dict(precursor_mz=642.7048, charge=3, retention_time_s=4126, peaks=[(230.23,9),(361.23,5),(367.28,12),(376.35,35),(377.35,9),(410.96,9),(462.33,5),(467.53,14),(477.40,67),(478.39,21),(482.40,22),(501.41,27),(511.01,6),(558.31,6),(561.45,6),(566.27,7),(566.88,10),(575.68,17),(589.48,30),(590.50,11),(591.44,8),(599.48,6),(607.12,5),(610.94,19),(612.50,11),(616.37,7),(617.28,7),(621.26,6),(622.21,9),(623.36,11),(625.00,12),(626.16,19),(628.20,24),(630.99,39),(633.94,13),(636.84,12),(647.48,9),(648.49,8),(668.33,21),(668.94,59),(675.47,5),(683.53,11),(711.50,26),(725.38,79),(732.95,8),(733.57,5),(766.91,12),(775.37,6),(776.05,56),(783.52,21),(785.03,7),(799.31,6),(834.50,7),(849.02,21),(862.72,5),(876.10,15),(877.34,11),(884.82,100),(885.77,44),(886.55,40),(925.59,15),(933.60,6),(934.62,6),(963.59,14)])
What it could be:
1. [TMT6plex]-MTVC[Carbamidomethyl]LETEK[TMT6plex]K[TMT6plex] | 99%
Elemental formula: C75[13C]12H151N16[15N]3O24S2
Calculated mass: 1925.0934 Da
Mass error: -0.5 ppm
Cleavages seen: 7 of 9
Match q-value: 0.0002
From protein: Biliverdin reductase A (BLVRA, P53004)
Organism: Homo sapiens
Neutral mass: 1925.093 Da
Stretches of unproven order: C4-L5, E6-T7
Marked peaks:
y1	376.35
y2	733.57
y2(2+)	367.28
y3	862.72
y7(2+)	683.53
y8(2+)	732.95
y9(2+)	783.52
b1	361.23
b2	462.33
b3	561.45
b5	834.50
b9(2+)	776.05
b6(2+) or y4(2+)	482.40
y4 or b6	963.59
precursor-H2O(3+)	636.84
y1 isotope	377.35

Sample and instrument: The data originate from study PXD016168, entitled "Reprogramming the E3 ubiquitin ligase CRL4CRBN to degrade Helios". Species: Homo sapiens. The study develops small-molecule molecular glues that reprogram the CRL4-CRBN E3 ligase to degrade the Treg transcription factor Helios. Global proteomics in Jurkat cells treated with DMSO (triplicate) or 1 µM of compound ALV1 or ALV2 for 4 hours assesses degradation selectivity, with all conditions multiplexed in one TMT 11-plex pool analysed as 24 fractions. Conditions of this sample: run type: fraction series; strain: Jurkat; material: cells; health: T-cell acute lymphoblastic leukemia cell line; time: 4 hours; tmt channels: vehicle (DMSO) x3, ALV1 1 µM, ALV2 1 µM; fraction: 9. The enzyme used for digestion was trypsin. Spectra were recorded on Orbitrap Fusion Lumos using CID fragmentation. The fragment scans are low resolution (about ±0.5 m/z).